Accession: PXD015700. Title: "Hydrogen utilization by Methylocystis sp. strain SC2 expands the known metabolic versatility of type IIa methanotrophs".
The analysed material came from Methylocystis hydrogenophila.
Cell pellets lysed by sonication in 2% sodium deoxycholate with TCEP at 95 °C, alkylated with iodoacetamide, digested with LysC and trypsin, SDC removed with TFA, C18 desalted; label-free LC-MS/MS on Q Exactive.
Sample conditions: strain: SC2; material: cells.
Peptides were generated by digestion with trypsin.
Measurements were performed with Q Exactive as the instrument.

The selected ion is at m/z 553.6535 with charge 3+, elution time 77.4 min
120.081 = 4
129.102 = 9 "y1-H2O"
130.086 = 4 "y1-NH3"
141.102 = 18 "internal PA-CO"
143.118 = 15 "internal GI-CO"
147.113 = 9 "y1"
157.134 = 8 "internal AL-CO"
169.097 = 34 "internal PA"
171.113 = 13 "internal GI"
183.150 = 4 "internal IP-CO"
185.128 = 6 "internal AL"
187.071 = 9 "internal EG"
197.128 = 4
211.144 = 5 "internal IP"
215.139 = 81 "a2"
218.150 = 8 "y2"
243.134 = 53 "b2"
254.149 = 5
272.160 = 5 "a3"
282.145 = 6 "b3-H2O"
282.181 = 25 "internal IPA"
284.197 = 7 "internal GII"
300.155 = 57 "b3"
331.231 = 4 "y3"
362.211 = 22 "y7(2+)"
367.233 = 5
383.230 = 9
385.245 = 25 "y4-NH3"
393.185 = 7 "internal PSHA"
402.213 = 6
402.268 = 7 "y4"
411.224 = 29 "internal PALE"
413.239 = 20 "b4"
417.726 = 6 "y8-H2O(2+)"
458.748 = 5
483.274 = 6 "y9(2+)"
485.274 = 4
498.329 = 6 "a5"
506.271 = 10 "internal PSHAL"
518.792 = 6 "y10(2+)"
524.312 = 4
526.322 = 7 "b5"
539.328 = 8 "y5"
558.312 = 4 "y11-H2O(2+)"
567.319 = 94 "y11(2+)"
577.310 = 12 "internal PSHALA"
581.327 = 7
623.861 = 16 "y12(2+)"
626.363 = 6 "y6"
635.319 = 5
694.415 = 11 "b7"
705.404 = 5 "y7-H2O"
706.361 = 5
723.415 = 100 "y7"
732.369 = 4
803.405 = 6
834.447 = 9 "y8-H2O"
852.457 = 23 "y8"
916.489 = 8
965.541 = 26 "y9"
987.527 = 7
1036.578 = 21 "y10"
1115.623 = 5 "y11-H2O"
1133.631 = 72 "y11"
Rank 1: LEGIIPALEPSHALAK (prob. 0.99)
Molecular formula: C76H127N19O22
Backbone bonds with an ion: 14 of 15
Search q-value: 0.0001